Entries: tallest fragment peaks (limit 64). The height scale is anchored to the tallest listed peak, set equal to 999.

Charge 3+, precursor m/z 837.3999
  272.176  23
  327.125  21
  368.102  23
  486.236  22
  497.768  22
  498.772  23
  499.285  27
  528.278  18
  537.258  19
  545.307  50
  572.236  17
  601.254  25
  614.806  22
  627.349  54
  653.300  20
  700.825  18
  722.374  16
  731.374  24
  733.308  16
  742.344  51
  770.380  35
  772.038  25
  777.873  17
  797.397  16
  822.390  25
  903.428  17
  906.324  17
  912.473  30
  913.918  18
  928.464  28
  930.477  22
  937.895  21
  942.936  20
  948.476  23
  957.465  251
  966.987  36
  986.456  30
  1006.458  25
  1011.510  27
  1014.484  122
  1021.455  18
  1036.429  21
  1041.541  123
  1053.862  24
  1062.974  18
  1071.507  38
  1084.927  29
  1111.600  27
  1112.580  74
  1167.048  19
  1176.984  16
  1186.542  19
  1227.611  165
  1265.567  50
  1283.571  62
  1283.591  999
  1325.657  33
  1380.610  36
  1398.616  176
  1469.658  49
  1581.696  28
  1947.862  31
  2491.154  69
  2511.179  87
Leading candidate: KIDAAQN[Deamidated]WLADPN[Deamidated]GGPEGEEQIR 95%
Modifications: deamidation on N7 and deamidation on N13
Formula: C107H164N30O40
Monoisotopic mass: 2509.1721 Da
Bond coverage: 12 of 22
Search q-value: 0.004
Taxon: Homo sapiens
Precursor neutral mass: 2509.178 Da
Residues the ladder does not order: K1-A5, N7-W8, P16-E17, G18-E19, E20-R23
Matched peaks: {"internal-N[Deamidated]WLA": 486.24, "b5": 499.29, "y4-NH3": 528.28, "y4": 545.31, "b6": 627.35, "y6": 731.37, "b8": 928.46, "y8": 957.47, "y18(2+)": 1006.46, "y9": 1014.48, "b9": 1041.54, "y10": 1071.51, "b10": 1112.58, "y11": 1186.54, "b11": 1227.61, "y12-H2O": 1265.57, "y12": 1283.59, "y13-H2O": 1380.61, "y13": 1398.62, "y14": 1469.66, "b19-H2O": 1947.86}

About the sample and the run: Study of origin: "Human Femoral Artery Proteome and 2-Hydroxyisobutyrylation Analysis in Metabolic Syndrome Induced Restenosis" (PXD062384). Species: Homo sapiens. Digestion protease: trypsin. Recorded on timsTOF Pro. The software merged each recognised isotope cluster into one peak at charge 1.